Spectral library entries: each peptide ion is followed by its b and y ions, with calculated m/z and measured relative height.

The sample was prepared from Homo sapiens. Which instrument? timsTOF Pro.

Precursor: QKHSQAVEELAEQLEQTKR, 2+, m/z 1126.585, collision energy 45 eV
303.214	100	y2
404.262	53	y3
532.320	38	y4
680.347	19	b6
774.447	55	y6
779.416	91	b7
1102.585	55	y9
1215.669	51	y10
1344.712	23	y11
1591.807	42	b14

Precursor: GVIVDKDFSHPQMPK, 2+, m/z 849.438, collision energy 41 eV
244.166	46	y2
270.181	68	b3
369.250	24	b4
375.206	32	y3
484.277	27	b5
503.265	17	y4
600.317	100	y5
612.372	14	b6
727.398	20	b7
737.376	11	y6
824.408	20	y7
874.467	23	b8
961.499	6	b9
971.477	29	y8
1086.504	31	y9
1098.558	26	b10
1214.599	18	y10
1323.669	5	b12
1329.626	43	y11
1428.694	15	y12
1454.710	27	b13
1541.778	13	y13

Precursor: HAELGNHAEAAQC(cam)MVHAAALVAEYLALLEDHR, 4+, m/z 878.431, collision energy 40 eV
226.119	22	b4++
312.178	82	y2
338.146	39	b3
380.180	47	b7++
391.711	71	y6++
415.699	61	b8++
427.205	32	y3
451.230	40	b4
480.220	51	b9++
483.772	35	y8++
508.251	8	b5
515.739	31	b10++
551.257	88	b11++
556.247	100	y4
565.304	38	y9++
615.286	47	b12++
622.294	15	b6
669.331	82	y5
695.302	28	b13++
759.353	50	b7
760.822	18	b14++
771.420	17	y13++
782.416	93	y6
810.356	49	b15++
830.390	9	b8
853.453	64	y7
877.975	9	y16++
878.886	31	b16++
914.404	28	b17++
946.505	15	y17++
949.923	9	b18++
966.537	17	y8
985.441	41	b19++
996.039	26	y18++
1041.983	32	b20++
1091.518	60	b21++
1127.036	49	b22++
1129.600	67	y9
1141.575	42	y20++
1191.557	74	b23++
1229.566	23	b12
1241.122	34	y22++
1258.643	9	y10
1273.089	39	b24++
1276.641	45	y23++
1329.631	48	b25++
1329.680	18	y11

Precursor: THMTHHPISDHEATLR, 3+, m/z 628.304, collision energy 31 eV
239.114	74	b2
288.203	65	y2
363.698	74	y6++
370.154	53	b3
373.164	29	b6++
389.251	37	y3
460.288	26	y4
464.728	36	y8++
471.202	9	b4
521.270	58	y9++
569.796	82	y10++
579.261	60	b10++
589.330	100	y5
608.261	83	b5
638.326	58	y11++
647.791	33	b11++
706.855	53	y12++
726.389	42	y6
745.320	33	b6
757.379	38	y13++
822.899	47	y14++
841.416	28	y7
891.429	48	y15++
928.448	47	y8
1138.585	50	y10
1157.516	20	b10
1275.644	16	y11